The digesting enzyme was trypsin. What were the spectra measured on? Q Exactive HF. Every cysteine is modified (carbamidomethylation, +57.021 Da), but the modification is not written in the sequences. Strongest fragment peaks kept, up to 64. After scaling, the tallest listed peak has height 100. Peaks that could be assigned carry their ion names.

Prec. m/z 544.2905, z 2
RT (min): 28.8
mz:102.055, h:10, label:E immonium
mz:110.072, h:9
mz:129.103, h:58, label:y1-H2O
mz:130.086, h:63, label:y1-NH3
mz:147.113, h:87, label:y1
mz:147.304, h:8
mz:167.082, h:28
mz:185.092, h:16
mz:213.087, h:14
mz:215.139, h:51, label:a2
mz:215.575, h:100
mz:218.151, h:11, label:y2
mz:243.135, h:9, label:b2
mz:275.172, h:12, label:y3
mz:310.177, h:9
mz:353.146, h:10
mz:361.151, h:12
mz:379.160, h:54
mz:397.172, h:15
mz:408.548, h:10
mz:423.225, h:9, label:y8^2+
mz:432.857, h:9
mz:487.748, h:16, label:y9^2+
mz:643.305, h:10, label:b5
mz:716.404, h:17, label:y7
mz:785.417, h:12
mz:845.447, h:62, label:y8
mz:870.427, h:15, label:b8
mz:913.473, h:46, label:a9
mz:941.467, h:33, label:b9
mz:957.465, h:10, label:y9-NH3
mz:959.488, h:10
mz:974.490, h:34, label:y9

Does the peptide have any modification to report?
None.

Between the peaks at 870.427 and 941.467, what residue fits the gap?
That is a gap of 71.040, so it matches alanine (A) (residue mass 71.037).

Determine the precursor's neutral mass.
1086.566 Da, where the mass equals 2 times (m/z − 1.00728).

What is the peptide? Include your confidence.
- LEEDRVAGAK (prob. 0.99)

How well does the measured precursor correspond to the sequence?
Taking 544.2907 as the calculated m/z, the error equals -0.5 ppm.

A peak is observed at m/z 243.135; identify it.
Ion b2 is the peak at m/z 243.135: the first 2 residues (LE), charge 1+.

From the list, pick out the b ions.
b2, b5, b8 and b9.

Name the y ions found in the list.
y1, y2, y3, y7, y8 and y9.